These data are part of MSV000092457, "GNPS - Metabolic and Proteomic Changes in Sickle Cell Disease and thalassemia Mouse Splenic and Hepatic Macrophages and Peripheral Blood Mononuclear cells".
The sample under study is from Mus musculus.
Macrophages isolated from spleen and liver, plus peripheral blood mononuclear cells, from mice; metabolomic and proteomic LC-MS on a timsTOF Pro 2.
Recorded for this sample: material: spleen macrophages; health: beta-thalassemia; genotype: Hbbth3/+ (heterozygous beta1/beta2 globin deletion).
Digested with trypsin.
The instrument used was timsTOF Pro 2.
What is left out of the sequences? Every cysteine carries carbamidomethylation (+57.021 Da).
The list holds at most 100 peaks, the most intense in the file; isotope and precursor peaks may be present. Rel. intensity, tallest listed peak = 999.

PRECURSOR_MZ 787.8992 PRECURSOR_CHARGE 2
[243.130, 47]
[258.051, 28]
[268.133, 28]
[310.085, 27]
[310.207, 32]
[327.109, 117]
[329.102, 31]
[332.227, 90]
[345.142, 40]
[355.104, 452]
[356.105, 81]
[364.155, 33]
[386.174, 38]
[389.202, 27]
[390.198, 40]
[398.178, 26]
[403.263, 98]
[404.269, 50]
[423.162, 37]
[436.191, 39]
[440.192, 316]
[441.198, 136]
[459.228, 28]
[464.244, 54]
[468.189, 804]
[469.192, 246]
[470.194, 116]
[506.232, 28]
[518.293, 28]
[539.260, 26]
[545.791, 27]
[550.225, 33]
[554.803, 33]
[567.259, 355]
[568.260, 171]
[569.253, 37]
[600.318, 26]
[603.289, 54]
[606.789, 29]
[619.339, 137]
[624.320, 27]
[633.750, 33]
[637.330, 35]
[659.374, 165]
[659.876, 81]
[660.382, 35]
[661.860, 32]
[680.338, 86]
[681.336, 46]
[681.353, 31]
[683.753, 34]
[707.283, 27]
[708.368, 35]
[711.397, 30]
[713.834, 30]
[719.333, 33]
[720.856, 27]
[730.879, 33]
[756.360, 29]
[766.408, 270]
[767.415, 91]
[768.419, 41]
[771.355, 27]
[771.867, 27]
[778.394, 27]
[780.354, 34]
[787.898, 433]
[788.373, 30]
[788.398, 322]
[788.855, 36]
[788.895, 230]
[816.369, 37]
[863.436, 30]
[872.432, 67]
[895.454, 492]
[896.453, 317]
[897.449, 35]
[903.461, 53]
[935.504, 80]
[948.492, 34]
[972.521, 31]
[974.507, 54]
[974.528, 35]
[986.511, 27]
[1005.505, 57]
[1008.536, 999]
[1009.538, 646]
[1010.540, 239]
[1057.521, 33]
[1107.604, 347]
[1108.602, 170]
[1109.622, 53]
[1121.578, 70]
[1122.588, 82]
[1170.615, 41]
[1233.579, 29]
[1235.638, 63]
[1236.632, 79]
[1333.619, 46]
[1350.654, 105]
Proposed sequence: CN[Ammonia-loss]PLVLEFTDAGKK
Estimated probability: 90%
Mods: ammonia loss on N2
Precursor mass error: +1.8 ppm
Backbone bonds with an ion: 10 of 13
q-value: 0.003
Observed mass: 1573.784 Da
Residues whose order the peaks leave open: C1-N2, G12-K14
Peak identities: 1008.536 y9, 468.189 b4, 1009.538 y9 isotope, 895.454 y8, 355.104 b3, 787.898 parent++, 567.259 b5, 1107.604 y10, 788.398 parent++ isotope, 896.453 y8 isotope, 440.192 a4, 766.408 y7, 469.192 b4 isotope, 1010.540 y9 2nd isotope, 788.895 parent++ 2nd isotope, 568.260 b5 isotope, 1108.602 y10 isotope, 659.374 y12++, 619.339 y6, 441.198 a4 isotope, 327.109 a3, 470.194 b4 2nd isotope, 403.263 y4, 767.415 y7 isotope, 332.227 y3, 680.338 b6, 356.105 b3 isotope, 659.876 y12++ isotope, 404.269 y4 isotope, 681.336 b6 isotope, 768.419 y7 2nd isotope, 345.142 int TDAG, 660.382 y12++ 2nd isotope, 897.449 y8 2nd isotope, 550.225 b5-NH3, 258.051 b2, 518.293 y5, 545.791 y10-NH3++, 539.260 a5